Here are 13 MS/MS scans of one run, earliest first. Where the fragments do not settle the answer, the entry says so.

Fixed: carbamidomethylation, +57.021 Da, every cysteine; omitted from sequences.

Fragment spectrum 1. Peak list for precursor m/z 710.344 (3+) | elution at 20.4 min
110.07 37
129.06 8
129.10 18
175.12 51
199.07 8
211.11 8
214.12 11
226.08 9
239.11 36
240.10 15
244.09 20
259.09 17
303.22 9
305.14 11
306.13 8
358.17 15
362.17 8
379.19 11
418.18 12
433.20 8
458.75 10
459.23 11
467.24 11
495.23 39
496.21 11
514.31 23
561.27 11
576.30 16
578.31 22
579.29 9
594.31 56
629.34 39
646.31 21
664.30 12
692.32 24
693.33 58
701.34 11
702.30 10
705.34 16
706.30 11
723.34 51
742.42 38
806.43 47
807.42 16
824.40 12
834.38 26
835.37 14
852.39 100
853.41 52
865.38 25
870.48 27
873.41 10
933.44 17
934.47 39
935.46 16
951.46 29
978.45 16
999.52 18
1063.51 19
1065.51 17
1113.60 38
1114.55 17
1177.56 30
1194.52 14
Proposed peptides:
1. HTQQVEEVNEQLDQM(ox)KR with an M+1 precursor (99%)
Mods: oxidation on M15
Chemical formula: C86H142N28O33S
Order taken from the database: H1-T2, Q14-M15
Matched peaks:
175.12: y1
303.22: y2
578.31: y4
693.33: y5
806.43: y6
934.47: y7
1063.51: y8
1177.56: y9
239.11: b2
495.23: b4
594.31: b5
723.34: b6
852.39: b7
951.46: b8
1065.51: b9
1194.52: b10
514.31: y4-CH4SO
742.42: y6-CH4SO
870.48: y7-CH4SO
458.75: y7-H2O 2+
459.23: y7-NH3 2+
999.52: y8-CH4SO
576.30: b5-H2O
705.34: b6-H2O
706.30: b6-NH3
834.38: b7-H2O
835.37: b7-NH3
418.18: b7-NH3 2+
933.44: b8-H2O
211.11: a2
467.24: a4
214.12: internal VN
244.09: internal NE
259.09: internal EE
358.17: internal TQQ
110.07: immonium H

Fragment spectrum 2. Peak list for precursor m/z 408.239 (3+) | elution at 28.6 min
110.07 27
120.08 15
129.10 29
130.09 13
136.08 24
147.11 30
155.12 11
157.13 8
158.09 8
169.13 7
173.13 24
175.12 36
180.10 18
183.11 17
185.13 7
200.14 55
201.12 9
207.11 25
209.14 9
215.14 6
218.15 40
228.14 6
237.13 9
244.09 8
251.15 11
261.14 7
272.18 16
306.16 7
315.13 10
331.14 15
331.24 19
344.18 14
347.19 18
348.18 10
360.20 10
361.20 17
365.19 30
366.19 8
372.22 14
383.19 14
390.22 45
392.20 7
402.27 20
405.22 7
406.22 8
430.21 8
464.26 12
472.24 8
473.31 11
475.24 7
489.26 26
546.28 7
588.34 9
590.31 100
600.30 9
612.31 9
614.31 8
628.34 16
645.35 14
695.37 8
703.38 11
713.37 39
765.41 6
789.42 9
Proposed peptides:
1. NIHVIGDAAIAK with an M+1 precursor (99%)
Mods: none
Chemical formula: C54H92N16O16
Order taken from the database: N1-I2
Matched peaks:
147.11: y1
218.15: y2
331.24: y3
402.27: y4
473.31: y5
588.34: y6
645.35: y7
228.14: b2
365.19: b3
464.26: b4
129.10: y1-H2O
130.09: y1-NH3
201.12: y2-NH3
347.19: b3-H2O
366.19: b7-H2O 2+
200.14: a2
244.09: internal GDA
315.13: internal GDAA
110.07: immonium H

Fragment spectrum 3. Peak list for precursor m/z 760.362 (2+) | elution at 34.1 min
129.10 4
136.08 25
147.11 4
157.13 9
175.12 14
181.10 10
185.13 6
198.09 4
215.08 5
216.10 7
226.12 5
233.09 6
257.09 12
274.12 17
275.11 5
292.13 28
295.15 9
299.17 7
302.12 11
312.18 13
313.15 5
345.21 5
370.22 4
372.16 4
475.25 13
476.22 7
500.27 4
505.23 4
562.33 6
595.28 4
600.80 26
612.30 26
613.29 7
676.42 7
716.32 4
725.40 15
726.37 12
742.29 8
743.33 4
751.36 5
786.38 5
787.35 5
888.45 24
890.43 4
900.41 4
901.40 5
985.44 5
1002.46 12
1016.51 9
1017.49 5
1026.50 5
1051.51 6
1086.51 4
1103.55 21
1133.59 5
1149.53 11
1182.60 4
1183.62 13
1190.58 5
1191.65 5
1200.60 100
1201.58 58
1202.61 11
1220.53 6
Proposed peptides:
1. QYPN(deam)QYLHYHR (55%)
2. QYPNQ(deam)YLHYHR (25%)
3. QYPNQYLHYHR with an M+1 precursor (10%)
The 1 Da shift has two readings: isotope or deamidation.
Matched peaks (top candidate):
175.12: y1
312.18: y2
475.25: y3
612.30: y4
725.40: y5
888.45: y6
1016.51: y7
292.13: b2
295.15: y2-NH3
595.28: y4-NH3
274.12: b2-H2O
275.11: b2-NH3
372.16: b3-NH3
751.36: p-H2O 2+
136.08: immonium Y

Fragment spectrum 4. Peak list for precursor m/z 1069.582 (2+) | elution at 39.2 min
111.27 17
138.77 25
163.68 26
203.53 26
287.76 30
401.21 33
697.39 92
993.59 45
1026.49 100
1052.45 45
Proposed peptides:
1. TGLEITSVNTQPAKPPEQVK with an M+1 precursor (60%)
2. other (40%)
Matched peaks:
697.39: y6
993.59: y9
401.21: b4

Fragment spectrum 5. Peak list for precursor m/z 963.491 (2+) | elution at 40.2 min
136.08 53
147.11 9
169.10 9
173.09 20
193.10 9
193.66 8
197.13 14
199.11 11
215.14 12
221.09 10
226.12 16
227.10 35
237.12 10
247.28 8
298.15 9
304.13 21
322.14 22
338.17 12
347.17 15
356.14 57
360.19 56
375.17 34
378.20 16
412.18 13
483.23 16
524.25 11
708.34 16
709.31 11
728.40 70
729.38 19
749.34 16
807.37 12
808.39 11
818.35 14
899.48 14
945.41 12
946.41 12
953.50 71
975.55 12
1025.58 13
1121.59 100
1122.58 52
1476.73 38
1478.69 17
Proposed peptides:
1. LTYAPEEPAPQPNAEAVK with an M+1 precursor (90%)
Mods: none
Chemical formula: C86H133N21O29
Order taken from the database: L1-T2, P5-E7, P8-A9, P10-Q11, P12-V17
Matched peaks:
147.11: y1
728.40: y7
953.50: y9
1121.59: y11
1476.73: y14
215.14: b2
378.20: b3
197.13: b2-H2O
360.19: b3-H2O
169.10: internal AP
199.11: internal PE-CO
226.12: internal PQ
227.10: internal PE
356.14: internal PEE
412.18: internal PNAE
136.08: immonium Y

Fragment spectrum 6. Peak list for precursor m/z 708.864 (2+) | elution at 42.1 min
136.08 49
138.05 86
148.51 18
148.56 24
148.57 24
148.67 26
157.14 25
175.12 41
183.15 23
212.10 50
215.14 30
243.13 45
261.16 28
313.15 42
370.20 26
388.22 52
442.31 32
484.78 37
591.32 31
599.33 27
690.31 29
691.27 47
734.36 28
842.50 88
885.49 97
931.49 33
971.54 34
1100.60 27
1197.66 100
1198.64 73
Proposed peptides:
1. AM(ox)PNTPQQMLLR with an M+1 precursor (75%)
2. other (25%)
Matched peaks:
175.12: y1
1100.60: y9
1197.66: y10
599.33: y10 2+
484.78: y8-H2O 2+

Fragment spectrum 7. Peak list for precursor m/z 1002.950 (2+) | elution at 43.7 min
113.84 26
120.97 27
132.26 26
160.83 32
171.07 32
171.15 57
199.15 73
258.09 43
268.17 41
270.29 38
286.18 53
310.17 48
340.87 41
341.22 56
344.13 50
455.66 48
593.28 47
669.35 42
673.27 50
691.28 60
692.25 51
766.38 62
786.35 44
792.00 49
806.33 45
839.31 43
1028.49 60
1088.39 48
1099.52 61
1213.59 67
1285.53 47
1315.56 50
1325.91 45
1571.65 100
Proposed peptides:
1. VVSM(ox)PCTNAFDAQDAAYK with an M+1 precursor (90%)
Mods: oxidation on M4
Chemical formula: C85H130N22O30S2
Order taken from the database: P5-N8, F10-D11, A12-A16, Y17-K18
Matched peaks:
310.17: y2
766.38: y7
1028.49: y9
1099.52: y10
1571.65: y14
786.35: y14 2+
199.15: b2
286.18: b3
268.17: b3-H2O
171.15: a2

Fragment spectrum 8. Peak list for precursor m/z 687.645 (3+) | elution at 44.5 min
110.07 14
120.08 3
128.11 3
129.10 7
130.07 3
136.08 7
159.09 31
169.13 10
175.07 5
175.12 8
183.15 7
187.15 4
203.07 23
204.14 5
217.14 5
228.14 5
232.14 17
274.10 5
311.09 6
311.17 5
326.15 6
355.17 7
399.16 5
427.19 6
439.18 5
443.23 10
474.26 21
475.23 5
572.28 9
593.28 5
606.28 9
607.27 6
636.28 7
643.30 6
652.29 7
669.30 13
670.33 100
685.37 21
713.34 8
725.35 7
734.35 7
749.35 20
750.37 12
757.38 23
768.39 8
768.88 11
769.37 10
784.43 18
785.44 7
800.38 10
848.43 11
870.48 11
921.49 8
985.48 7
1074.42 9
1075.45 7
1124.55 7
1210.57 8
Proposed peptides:
1. SDAWSTHSMAHVLEM(ox)QGR with an M+2 precursor (99%)
Mods: oxidation on M15
Chemical formula: C85H131N27O29S2
Order taken from the database: S1-D2, S5-A10, E14-Q16
Matched peaks:
175.12: y1
232.14: y2
636.28: y5
749.35: y6
848.43: y7
985.48: y8
800.38: y14 2+
203.07: b2
274.10: b3
1074.42: b10
572.28: y5-CH4SO
921.49: y8-CH4SO
175.07: a2
326.15: internal STH
110.07: immonium H
159.09: immonium W

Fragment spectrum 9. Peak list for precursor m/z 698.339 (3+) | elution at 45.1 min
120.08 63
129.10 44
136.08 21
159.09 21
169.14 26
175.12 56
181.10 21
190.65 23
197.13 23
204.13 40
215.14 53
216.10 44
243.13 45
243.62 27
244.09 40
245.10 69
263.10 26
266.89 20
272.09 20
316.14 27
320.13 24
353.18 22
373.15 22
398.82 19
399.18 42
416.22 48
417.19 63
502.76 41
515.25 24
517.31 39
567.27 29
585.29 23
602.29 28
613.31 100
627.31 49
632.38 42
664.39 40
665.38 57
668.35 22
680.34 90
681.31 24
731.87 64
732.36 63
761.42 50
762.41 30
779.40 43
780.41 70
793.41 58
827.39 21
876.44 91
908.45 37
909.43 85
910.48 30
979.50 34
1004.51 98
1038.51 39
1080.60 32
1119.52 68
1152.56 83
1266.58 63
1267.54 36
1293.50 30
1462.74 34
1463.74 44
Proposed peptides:
1. GGVPM(ox)ATPVFDGADESEIKR with an M+1 precursor (90%)
Mods: oxidation on M5
Chemical formula: C89H142N24O32S
Order taken from the database: G1-T7, P8-V9, G12-A13, S16-K19
Matched peaks:
175.12: y1
632.38: y5
761.42: y6
876.44: y7
1004.51: y9
502.76: y9 2+
1119.52: y10
1266.58: y11
1462.74: y13
731.87: y13 2+
316.14: internal PM(ox)A
320.13: internal M(ox)AT
613.31: internal PM(ox)ATPV
120.08: immonium F
1463.74: y13 13C

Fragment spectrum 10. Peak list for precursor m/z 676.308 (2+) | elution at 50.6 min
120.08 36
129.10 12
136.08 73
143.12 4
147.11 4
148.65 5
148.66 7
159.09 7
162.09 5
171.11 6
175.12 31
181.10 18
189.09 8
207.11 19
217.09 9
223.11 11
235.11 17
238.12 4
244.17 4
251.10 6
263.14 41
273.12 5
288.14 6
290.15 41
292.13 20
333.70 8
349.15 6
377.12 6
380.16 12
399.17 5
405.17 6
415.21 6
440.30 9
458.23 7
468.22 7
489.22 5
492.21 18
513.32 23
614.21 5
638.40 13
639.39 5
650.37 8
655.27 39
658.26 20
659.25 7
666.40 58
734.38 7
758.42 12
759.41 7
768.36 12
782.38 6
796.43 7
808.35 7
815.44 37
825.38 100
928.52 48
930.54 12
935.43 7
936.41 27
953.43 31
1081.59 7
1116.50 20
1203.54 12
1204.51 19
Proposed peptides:
1. FSYQGLYSDDR with an M+1 precursor (99%)
Mods: none
Chemical formula: C60H83N15O21
Order taken from the database: S8-D9
Matched peaks:
175.12: y1
290.15: y2
492.21: y4
655.27: y5
768.36: y6
825.38: y7
953.43: y8
1116.50: y9
1203.54: y10
235.11: b2
273.12: y2-NH3
808.35: y7-NH3
935.43: y8-H2O
936.41: y8-NH3
468.22: y8-H2O 2+
380.16: b3-H2O
207.11: a2
143.12: internal GL-CO
171.11: internal GL
223.11: internal SY-CO
251.10: internal SY
292.13: internal YQ
349.15: internal YQG
120.08: immonium F
136.08: immonium Y

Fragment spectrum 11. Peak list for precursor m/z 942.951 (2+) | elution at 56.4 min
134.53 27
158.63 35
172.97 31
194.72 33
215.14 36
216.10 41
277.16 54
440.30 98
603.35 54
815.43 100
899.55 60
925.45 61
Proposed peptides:
1. TLMDEVENHPDEISVR with an M+1 precursor (60%)
2. other (40%)
Matched peaks:
603.35: y5
815.43: y7
215.14: b2

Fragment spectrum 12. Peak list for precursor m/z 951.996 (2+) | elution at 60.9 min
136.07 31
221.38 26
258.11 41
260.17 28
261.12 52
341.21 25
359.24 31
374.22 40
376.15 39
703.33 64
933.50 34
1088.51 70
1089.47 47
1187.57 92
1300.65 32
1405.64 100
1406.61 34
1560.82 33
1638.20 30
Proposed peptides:
1. ILDPYIVGQEHYDIAR with an M+1 precursor (90%)
Mods: none
Chemical formula: C87H132N22O26
Order taken from the database: I1-Y5, G8-D13, I14-R16
Matched peaks:
359.24: y3
1088.51: y9
1187.57: y10
1300.65: y11
376.15: internal DPY
136.07: immonium Y

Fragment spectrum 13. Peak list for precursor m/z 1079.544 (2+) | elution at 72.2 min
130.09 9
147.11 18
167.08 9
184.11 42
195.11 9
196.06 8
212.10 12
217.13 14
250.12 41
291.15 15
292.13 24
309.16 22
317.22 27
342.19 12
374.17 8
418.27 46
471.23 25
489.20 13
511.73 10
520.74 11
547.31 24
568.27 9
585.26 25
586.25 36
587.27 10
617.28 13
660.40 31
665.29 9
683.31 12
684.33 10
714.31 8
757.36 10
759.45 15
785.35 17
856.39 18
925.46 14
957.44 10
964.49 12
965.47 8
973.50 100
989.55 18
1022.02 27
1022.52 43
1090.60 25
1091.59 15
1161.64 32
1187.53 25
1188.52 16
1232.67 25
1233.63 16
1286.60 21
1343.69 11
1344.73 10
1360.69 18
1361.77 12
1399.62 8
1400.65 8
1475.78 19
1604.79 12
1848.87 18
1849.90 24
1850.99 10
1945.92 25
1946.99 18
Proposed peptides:
1. NPPPFEDQAATTEVLETGIK with an M+1 precursor (99%)
Mods: none
Chemical formula: C95H149N23O34
Order taken from the database: P4-F5, D7-Q8, T12-E13, G18-I19
Matched peaks:
147.11: y1
317.22: y3
418.27: y4
547.31: y5
660.40: y6
759.45: y7
989.55: y9
1090.60: y10
1161.64: y11
1232.67: y12
1475.78: y14
1604.79: y15
973.50: y18 2+
1022.02: y19 2+
212.10: b2
309.16: b3
130.09: y1-NH3
1343.69: y13-NH3
964.49: y18-H2O 2+
291.15: b3-H2O
292.13: b3-NH3
665.29: b6-NH3
184.11: a2
195.11: internal PP
374.17: internal PFE
471.23: internal PPFE
489.20: internal PFED
714.31: internal PPFEDQ
1022.52: y19 2+ 13C

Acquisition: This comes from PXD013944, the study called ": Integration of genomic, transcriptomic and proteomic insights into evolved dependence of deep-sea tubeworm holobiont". Metaproteomic profiling of the symbiont-bearing trophosome of a methane-seep tubeworm, integrated with symbiont genome and holobiont transcriptome data, to study host-symbiont interdependence. Trophosome tissue from three individuals served as replicates; there are no experimental treatment groups. Trophosome proteins extracted, separated by SDS-PAGE, in-gel trypsin digested; LC-MS/MS on LTQ Orbitrap; Mascot search against host and symbiont databases, emPAI quantitation. Experimental condition: organism: Paraescarpia echinospica with endosymbiont; material: trophosome; setting: deep-sea cold seep. Proteolysis: trypsin. Analysis was carried out on LTQ Orbitrap.